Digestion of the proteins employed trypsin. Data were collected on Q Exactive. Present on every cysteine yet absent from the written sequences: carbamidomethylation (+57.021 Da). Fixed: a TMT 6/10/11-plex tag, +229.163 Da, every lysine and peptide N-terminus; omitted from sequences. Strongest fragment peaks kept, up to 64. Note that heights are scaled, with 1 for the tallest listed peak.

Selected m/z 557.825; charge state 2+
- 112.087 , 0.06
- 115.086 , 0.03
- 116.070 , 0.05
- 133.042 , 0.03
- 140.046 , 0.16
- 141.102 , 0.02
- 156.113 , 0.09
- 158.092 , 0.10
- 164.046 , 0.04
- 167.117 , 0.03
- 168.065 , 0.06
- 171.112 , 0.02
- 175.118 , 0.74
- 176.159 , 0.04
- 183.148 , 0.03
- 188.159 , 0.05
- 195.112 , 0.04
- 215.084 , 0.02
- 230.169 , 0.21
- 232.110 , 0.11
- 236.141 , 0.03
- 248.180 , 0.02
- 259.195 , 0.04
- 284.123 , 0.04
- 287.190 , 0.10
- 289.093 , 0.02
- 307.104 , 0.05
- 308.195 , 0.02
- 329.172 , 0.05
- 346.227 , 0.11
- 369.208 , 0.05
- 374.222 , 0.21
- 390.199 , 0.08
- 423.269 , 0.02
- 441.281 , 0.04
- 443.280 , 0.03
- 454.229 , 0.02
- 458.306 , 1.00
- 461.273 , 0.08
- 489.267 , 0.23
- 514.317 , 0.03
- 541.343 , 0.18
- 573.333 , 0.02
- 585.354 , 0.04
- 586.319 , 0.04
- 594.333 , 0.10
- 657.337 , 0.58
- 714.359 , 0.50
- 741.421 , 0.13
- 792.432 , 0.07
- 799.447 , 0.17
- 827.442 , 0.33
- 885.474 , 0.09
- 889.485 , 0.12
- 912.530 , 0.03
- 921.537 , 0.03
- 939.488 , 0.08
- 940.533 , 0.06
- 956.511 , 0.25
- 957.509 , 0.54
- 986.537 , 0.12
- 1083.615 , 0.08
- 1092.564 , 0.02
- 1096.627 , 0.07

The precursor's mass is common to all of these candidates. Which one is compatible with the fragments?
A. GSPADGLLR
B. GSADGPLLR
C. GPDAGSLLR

Answer: A (GSPADGLLR).

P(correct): 99%
Ion assignments:
| m/z | ion |
|---|---|
| 175.118 | y1 +R |
| 458.306 | y4 +GLL |
| 573.333 | y5 +D |
| 741.421 | y7 +PA |
| 287.190 | b1 +G |
| 374.222 | b2 +S |
| 657.337 | b5 +PAD |
| 714.359 | b6 +G |
| 827.442 | b7 +L |
| 940.533 | b8 +L |
| 158.092 | y1-NH3 |
| 441.281 | y4-NH3 |
| 259.195 | a1 |
| 346.227 | a2 |
| 443.280 | a3 |
| 799.447 | a7 |
| 912.530 | a8 |
| 171.112 | GL internal |
| 284.123 | PAD internal |
| 454.229 | PADGL internal |
| 112.087 | immonium R-NH3 |
| 230.169 | tag ion |